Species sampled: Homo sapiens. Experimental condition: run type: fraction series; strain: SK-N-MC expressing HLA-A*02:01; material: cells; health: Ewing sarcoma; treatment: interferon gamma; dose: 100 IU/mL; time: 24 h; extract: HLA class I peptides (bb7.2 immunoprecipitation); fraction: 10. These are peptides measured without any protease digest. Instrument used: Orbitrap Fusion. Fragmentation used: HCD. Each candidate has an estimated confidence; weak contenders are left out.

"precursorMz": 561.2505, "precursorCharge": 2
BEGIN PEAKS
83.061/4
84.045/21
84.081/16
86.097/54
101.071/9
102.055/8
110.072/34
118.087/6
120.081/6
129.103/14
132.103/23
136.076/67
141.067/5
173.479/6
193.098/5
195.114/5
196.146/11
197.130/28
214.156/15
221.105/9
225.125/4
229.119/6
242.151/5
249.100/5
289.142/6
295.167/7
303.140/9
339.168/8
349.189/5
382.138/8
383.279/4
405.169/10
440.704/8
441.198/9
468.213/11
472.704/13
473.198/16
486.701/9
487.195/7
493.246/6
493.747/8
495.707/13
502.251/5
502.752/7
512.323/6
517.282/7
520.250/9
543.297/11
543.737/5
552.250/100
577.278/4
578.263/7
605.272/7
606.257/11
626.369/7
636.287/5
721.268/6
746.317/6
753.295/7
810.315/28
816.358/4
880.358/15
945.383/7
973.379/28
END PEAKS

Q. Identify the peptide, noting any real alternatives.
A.
* QLDEHM[Oxidation]GYL | 99%

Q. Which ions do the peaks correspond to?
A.
- parent-H2O++, 552.25
- Y immonium, 136.08
- L/I immonium, 86.10
- H immonium, 110.07
- b7-NH3, 810.32
- b8-NH3, 973.38
- y1, 132.10
- E-H2O immonium, 84.05
- a2, 214.16
- y7, 880.36
- b8++, 495.71
- b4-H2O, 468.21
- b5-NH3, 606.26
- b7-H2O++, 405.17
- b5-H2O++, 303.14
- b8-H2O++, 486.70
- a1, 101.07
- E immonium, 102.06
- b3-H2O, 339.17
- int. DEH, 382.14
- b6-NH3, 753.30
- b8-NH3++, 487.20
- y2, 295.17
- b5-H2O, 605.27
- int. LD, 229.12
- b2, 242.15
- y5, 636.29
- b2-NH3, 225.13
- y7-CH4SO, 816.36